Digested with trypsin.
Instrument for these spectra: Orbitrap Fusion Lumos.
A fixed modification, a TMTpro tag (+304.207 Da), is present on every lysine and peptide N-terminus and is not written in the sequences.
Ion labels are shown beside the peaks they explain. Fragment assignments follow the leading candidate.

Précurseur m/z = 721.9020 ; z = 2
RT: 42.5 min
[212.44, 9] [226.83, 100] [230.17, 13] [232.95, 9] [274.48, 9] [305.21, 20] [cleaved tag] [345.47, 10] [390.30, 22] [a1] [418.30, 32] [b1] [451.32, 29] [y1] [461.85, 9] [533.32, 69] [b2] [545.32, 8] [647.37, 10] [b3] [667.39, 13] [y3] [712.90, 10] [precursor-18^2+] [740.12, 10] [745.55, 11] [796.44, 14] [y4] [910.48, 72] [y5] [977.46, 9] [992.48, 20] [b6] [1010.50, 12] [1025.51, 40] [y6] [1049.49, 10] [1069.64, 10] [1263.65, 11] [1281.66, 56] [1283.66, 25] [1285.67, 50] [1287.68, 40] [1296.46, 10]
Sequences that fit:
1. IN(+0.98)NESEK [99%]
Molecular formula: C49[13C]14H105N11[15N]4O22
Error: -1.1 ppm
Cleavages seen: 5 of 6
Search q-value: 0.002
Protein: Maltoporin (lamB, Q6MNL8)
Location: 365-371
Taxon: Bdellovibrio bacteriovorus